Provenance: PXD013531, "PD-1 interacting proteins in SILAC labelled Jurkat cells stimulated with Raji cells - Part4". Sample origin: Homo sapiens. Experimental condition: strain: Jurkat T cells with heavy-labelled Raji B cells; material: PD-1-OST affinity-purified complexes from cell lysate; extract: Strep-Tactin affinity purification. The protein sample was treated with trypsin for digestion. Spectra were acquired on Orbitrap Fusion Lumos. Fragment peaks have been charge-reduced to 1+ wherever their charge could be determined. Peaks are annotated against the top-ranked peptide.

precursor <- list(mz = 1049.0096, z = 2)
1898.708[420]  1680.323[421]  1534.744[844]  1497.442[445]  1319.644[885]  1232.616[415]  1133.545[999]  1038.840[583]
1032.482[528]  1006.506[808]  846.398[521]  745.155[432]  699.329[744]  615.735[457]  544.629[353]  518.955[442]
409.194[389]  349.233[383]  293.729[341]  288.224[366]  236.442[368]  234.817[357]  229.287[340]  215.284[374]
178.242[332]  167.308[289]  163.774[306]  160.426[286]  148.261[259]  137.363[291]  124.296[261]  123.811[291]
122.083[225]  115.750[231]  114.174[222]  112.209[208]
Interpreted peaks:
m/z 699.329: y6
m/z 846.398: y7
m/z 1133.545: y10
m/z 1232.616: y11
m/z 1319.644: y12
m/z 1534.744: y14
Call: TVNTFSQSVSSLFGEDNVR[+10.0083]
Certainty: highly likely, 90%
Not ruled out: none close
PTMs: a heavy SILAC label on R19 | Formula: C83[13C]6H139N21[15N]4O33 | Calculated monoisotopic mass: 2096.0050 Da | Intensity explained: 29% | Cleavages seen: 6 of 18 | Protein's organism: Homo sapiens | Precursor neutral mass: 2096.005 Da | Residues the ladder does not order: T1-F5, S6-Q7, S10-L12, G14-R19